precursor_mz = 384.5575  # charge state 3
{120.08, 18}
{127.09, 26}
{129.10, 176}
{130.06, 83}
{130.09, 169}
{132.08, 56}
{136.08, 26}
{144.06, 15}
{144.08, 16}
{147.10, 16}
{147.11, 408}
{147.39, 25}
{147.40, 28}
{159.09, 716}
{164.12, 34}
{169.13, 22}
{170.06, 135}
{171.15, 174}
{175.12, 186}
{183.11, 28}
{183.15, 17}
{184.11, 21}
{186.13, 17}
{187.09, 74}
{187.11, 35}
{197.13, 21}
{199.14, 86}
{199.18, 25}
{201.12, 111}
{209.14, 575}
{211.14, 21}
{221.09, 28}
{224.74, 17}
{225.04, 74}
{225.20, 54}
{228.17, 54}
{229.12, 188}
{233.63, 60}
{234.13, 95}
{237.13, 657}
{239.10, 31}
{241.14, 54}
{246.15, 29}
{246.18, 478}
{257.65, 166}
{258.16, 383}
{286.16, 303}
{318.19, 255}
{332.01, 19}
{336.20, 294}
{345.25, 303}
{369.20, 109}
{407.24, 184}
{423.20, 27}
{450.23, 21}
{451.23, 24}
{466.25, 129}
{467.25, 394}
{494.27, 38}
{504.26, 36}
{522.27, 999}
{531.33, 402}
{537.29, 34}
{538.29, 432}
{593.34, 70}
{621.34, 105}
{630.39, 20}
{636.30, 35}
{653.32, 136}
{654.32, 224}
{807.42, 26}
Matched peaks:
| m/z | ion |
|---|---|
| 129.10 | y1-H2O |
| 130.09 | y1-NH3 |
| 147.11 | y1 |
| 159.09 | imm(W) |
| 171.15 | int VV-CO |
| 199.14 | int VV |
| 209.14 | a2 |
| 228.17 | y2-H2O |
| 237.13 | b2 |
| 246.18 | y2 |
| 257.65 | y4-NH3(2+) |
| 258.16 | int VW-CO |
| 286.16 | int VW |
| 318.19 | b3-H2O |
| 336.20 | b3 |
| 345.25 | y3 |
| 407.24 | b4 |
| 494.27 | b9-H2O(2+) |
| 504.26 | b5-H2O |
| 522.27 | b5 |
| 531.33 | y4 |
| 593.34 | a6 |
| 621.34 | b6 |
| 630.39 | y5 |
| 807.42 | b7 |
Candidates:
1. HVVADVWVVK (99%)
Modifications: none; Chemical formula: C55H86N14O13; Error: +0.7 ppm; Intensity explained: 68%

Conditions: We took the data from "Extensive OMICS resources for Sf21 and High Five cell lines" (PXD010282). Species listed for the study: Spodoptera frugiperda and Trichoplusia ni. Sample conditions: strain: High Five; material: cells; extract: tryptic peptides, high pH reversed-phase prefractionated; method: MaxQuant Andromeda peak list, HCD FTMS. Cleaved with trypsin. Where isotope peaks gave a fragment's charge, it was converted to its singly charged m/z.